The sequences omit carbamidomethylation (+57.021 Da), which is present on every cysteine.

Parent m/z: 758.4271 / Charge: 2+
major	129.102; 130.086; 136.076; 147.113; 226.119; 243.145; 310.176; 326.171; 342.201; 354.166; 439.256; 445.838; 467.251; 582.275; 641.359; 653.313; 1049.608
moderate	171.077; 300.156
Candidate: [Gln->pyro-Glu]-QEIIDAINKVVYK (confidence 99%)
Error: +3.4 ppm
Cleavages seen: 6 of 12
Taxon: Equus caballus
Order not shown by the fragments: Q1-I3, I7-V11
Marked peaks:
| m/z | ion |
|---|---|
| 147.11 | y1 |
| 310.18 | y2 |
| 1049.61 | y9 |
| 354.17 | b3 |
| 467.25 | b4 |
| 582.28 | b5 |
| 653.31 | b6 |
| 129.10 | y1-H2O |
| 130.09 | y1-NH3 |
| 326.17 | a3 |
| 439.26 | a4 |
| 243.15 | int NK |
| 300.16 | int IDA |
| 342.20 | int IID |
| 136.08 | immonium Y |

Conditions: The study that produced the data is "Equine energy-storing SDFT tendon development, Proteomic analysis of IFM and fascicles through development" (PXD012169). Material from Equus caballus was analysed. Experimental condition: material: superficial digital flexor tendon fascicles; time: 1-2 years. The digesting enzyme was trypsin. The experiment used Q Exactive as its mass spectrometer.